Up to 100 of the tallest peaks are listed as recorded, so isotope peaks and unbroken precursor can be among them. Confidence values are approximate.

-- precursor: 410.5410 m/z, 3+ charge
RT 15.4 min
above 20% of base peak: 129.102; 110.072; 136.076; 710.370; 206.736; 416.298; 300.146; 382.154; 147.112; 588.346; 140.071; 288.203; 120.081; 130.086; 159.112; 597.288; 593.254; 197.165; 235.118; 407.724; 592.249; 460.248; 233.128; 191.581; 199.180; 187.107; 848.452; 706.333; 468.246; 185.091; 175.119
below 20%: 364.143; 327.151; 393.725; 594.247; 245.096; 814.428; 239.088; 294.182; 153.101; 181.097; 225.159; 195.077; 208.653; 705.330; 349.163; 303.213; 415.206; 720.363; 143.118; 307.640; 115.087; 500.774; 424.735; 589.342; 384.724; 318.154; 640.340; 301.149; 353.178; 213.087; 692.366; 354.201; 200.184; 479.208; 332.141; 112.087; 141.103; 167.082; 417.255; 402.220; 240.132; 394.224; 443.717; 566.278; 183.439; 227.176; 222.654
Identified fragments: 110.072 = Imm-H; 112.087 = Imm-R-NH3; 129.102 = y1-H2O; 130.086 = y1-NH3; 136.076 = Imm-Y; 147.112 = y1; 191.581 = b3++; 208.653 = y3++; 235.118 = b2; 303.213 = y2; 318.154 = b3-CH4SO; 364.143 = b3-H2O; 382.154 = b3; 415.206 = b4-CH4SO; 416.298 = y3; 424.735 = y7++; 479.208 = b4; 588.346 = y5
Candidates, best first:
* HPM[+15.9949]PYGDLRK - 0.99
PTMs: oxidation on M3
Molecular formula: C54H84N16O15S
Theoretical neutral mass: 1228.6023 Da
Intensity explained: 39%
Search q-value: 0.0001
Source protein: CobW/HypB/UreG nucleotide-binding domain-containing protein (PF0547, Q8U3C3)
Position in protein: 160-169
Measured neutral mass: 1228.601 Da
Residues the ladder does not order: H1-P2, G6-D7

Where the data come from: Taxonomy: Pyrococcus furiosus. Structure-function study of archaeal RNA polymerase and Spt4/5 in Pyrococcus furiosus. Affinity purification-mass spectrometry compared His-tagged RNA polymerase (rpoD-tagged strain) pulldowns with a His-tag-only control strain to identify interacting proteins, four replicates each. His-tag pulldown on MagneHis beads from lysed cells, acetone precipitation, SDS-PAGE with 23 gel slices, in-gel trypsin digestion, C18 nanoLC, Q Exactive HF DDA Top30; Mascot-merged results per lane. The digest was prepared with trypsin. Run on Q Exactive HF.